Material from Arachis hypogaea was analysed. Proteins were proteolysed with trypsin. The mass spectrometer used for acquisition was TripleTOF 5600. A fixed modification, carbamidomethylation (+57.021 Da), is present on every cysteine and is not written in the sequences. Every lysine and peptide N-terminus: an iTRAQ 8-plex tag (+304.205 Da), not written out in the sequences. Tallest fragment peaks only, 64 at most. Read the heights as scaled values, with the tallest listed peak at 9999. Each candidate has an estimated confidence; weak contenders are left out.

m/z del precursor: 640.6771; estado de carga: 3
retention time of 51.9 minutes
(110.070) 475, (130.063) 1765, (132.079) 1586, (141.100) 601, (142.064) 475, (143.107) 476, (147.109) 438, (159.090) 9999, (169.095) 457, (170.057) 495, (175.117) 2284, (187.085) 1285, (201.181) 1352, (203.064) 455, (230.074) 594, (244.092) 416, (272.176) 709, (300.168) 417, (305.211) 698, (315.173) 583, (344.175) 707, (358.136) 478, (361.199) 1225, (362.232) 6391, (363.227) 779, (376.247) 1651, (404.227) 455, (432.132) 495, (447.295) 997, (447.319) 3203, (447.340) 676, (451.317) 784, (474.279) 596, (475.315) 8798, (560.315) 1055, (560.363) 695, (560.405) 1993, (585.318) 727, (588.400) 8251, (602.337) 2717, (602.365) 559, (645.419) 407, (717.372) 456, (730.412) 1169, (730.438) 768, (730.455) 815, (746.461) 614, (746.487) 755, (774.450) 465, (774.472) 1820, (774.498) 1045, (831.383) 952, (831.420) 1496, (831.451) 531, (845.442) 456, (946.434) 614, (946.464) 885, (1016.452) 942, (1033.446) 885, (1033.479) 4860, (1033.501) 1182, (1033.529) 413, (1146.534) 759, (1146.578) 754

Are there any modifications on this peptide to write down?
No, none to report.

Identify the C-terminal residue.
The residue is arginine (R).

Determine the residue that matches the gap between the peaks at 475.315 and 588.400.
The spacing comes out at 113.085. That corresponds to leucine or isoleucine (L/I), residue mass 113.084.

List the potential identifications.
GLLWLSDNDQLWR [0.99]

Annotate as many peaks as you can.
W immonium (159.090) | b2 (475.315) | b3 (588.400) | b1 (362.232) | y8 (1033.479) | a2 (447.319) | y4 (602.337) | y1 (175.117) | a3 (560.405) | b4 (774.472) | y6 (831.420) | y2 (361.199) | y8-NH3 (1016.452) | y9 (1146.534) | a4 (746.487) | y4-NH3 (585.318) | internal-LW-CO (272.176) | y2-NH3 (344.175) | cleaved tag (305.211) | y7 (946.434) | y3 (474.279) | internal-DN (230.074) | internal-SDND (432.132) | internal-NDQ (358.136) | y5 (717.372) | internal-SD (203.064) | internal-LW (300.168) | internal-DQ (244.092)

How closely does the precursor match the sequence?
The calculated value is m/z 640.6809, and the resulting error is -5.9 ppm.

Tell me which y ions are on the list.
y1, y2, y3, y4, y5, y6, y7, y8 and y9.

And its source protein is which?
Spermidine hydroxycinnamoyl transferase (Ahy_B05g074902, A0A444Z027), residues 19 to 31 (not unique: other genes encoding it, 3).